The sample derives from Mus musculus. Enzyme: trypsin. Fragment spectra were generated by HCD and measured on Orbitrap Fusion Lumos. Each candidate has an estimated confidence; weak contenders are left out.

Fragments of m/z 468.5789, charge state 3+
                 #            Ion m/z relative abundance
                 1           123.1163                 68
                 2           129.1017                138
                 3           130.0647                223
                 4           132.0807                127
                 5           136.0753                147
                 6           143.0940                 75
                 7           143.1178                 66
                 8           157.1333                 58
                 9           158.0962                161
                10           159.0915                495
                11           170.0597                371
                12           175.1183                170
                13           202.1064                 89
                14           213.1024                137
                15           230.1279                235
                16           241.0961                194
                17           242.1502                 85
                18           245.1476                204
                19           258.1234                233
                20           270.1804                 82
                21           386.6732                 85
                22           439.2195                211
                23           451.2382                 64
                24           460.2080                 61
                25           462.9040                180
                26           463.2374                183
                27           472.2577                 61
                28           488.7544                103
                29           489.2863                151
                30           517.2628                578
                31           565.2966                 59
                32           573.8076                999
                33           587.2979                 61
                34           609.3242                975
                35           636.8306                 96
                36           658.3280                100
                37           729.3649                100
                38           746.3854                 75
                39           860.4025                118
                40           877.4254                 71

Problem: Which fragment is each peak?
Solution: 159.0915 Imm-W, 175.1183 y1+, 230.1279 a2+, 242.1502 ALG internal, 245.1476 y4++, 258.1234 b2+, 270.1804 LGV internal, 439.2195 y8++, 462.9040 p-NH3+++, 463.2374 p-NH3+++ isotope, 472.2577 y4-NH3+, 488.7544 y9++, 489.2863 y4+, 517.2628 y10++, 565.2966 y11-NH3++, 573.8076 y11++, 587.2979 y5-NH3+, 609.3242 y12++, 658.3280 b6+, 729.3649 b7+, 746.3854 y7+, 860.4025 y8-NH3+, 877.4254 y8+

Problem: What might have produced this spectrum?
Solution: WALGVMAADASRR [confident]

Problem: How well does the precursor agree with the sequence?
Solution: Theoretical m/z = 468.5786, thus error = +0.7 ppm.

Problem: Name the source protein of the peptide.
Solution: Tripartite motif-containing protein 72 (Trim72, Q1XH17), residues 357 to 369.

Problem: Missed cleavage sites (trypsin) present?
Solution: n = 1; after R12.